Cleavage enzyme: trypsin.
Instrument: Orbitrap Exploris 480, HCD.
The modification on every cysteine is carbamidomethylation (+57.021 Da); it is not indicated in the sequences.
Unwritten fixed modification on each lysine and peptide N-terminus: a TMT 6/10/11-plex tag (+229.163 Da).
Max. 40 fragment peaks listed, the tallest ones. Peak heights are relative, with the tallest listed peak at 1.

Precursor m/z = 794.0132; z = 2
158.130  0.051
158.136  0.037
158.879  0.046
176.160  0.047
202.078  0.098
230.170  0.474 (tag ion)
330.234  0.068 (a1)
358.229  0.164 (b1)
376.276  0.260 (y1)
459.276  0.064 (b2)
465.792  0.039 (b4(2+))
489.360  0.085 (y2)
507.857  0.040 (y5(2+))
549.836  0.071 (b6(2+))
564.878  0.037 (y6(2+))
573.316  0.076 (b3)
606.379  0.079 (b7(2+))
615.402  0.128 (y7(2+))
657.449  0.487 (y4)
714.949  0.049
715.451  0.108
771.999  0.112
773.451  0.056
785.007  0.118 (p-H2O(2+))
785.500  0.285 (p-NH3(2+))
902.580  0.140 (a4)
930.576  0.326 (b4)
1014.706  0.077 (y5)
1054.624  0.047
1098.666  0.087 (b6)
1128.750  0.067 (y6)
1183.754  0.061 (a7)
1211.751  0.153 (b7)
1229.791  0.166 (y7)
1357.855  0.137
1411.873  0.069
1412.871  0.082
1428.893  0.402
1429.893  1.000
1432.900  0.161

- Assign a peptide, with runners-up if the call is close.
  QTNKPAIK
Estimated probability: 98%
Alternative assignments: none in contention

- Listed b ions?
  b1, b2, b3, b4, b6 and b7.

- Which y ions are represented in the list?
  y1, y2, y4, y5, y6 and y7.

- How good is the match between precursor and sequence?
  m/z calculated: 794.0135. Resulting error: -0.4 ppm.

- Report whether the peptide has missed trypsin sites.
  There are none.